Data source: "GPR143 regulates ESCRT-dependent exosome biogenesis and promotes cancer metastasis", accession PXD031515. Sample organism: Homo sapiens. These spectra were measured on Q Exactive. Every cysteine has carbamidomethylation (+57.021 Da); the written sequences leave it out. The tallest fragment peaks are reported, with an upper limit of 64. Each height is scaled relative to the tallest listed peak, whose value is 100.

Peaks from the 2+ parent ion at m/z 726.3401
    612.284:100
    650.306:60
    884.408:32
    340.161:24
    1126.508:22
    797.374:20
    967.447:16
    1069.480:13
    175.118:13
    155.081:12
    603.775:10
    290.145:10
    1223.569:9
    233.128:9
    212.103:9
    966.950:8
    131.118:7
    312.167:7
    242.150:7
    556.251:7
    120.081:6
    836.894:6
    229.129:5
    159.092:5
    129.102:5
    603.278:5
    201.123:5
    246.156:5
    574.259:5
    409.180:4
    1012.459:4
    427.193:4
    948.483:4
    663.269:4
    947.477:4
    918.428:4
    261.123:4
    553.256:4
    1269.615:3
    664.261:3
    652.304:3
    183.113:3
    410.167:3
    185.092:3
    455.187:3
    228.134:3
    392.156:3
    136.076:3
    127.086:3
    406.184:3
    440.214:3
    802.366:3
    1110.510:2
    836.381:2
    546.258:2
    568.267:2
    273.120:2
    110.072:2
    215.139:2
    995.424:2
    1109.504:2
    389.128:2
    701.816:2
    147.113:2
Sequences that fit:
1. LDPGGQSFPFCAR 0.99
PTMs: only the fixed ones
Molecular formula: C64H94N18O19S
Precursor mass error: -0.5 ppm
Matched intensity: 70%
Bonds covered: 11 of 12
Protein: Centromere protein O (CENPO, Q9BU64)
Species: Homo sapiens
Measured neutral mass: 1450.666 Da
Explained peaks:
612.28: y11²⁺
650.31: y5
884.41: y7
340.16: int(PGGQ)
1126.51: y10
797.37: y6
1069.48: y9
175.12: y1
155.08: int(PG)
603.78: y11-NH3²⁺
1223.57: y11
212.10: int(PGG)
120.08: imm F
229.13: y2-NH3
603.28: y11-H2O²⁺
201.12: a2
246.16: y2
574.26: int(PGGQSF)
1012.46: y8
427.19: int(PGGQS)
553.26: y4
127.09: int(PG-CO)
406.18: y3
440.21: b5
802.37: b8
568.27: b6
273.12: int(GQS)
995.42: y8-NH3